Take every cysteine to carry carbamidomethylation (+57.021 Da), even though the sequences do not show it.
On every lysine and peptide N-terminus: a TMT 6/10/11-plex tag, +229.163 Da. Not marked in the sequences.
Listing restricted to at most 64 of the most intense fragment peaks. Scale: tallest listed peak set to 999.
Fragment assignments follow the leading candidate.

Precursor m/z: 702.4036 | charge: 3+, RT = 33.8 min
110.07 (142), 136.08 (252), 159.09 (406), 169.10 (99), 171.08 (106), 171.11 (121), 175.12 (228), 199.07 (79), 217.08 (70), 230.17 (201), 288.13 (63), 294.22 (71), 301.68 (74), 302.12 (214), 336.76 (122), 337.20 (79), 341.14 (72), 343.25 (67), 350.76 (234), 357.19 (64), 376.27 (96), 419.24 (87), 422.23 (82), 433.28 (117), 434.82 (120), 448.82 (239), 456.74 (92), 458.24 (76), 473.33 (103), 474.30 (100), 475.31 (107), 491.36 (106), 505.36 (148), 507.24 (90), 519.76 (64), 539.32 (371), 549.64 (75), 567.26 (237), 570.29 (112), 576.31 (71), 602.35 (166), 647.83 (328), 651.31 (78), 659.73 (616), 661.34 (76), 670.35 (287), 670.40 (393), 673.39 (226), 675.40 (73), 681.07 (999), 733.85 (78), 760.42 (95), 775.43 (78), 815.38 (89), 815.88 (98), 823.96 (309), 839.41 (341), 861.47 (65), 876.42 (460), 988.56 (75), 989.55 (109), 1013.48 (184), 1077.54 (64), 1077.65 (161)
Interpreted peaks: y1 (175.12), b1++ (294.22), b2++ (350.76), b4++ (448.82), b5++ (505.36), b8-NH3++ (670.40), p-CH4SO+++ (681.07), cleaved tag (230.17)
Ranked matches:
#1 KIPVIM[Oxidation]EAQEVM[Oxidation]AR (90%)
Mods: oxidation on M6 and oxidation on M12 | Theoretical neutral mass: 2104.1790 Da | Precursor mass error: +4.7 ppm | Intensity explained: 23% | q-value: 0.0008 | Protein match: Small ribosomal subunit protein uS4 (rpsD, A0A6P1ZCP6) | Organism: Oceanidesulfovibrio marinus | Measured neutral mass: 2104.189 Da | Order not shown by the fragments: P3-V4, M6-A13
Probably mixed in: IMQASTSEVYGDPAIHPQPESYR (4+, m/z 702.10): b2 (474.30), b3 (602.35), y5 (651.31), b4 (673.39), b5 (760.42), b6 (861.47), y7 (876.42), y8 (1013.48), b8 (1077.54)

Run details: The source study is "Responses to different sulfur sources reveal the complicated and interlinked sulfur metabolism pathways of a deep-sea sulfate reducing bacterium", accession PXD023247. The sample analysed here came from Oceanidesulfovibrio marinus. The sample: run type: fraction series; strain: CS1; material: cells. The proteins had been digested by trypsin. Tandem mass spectra were obtained on Q Exactive Plus by means of HCD fragmentation.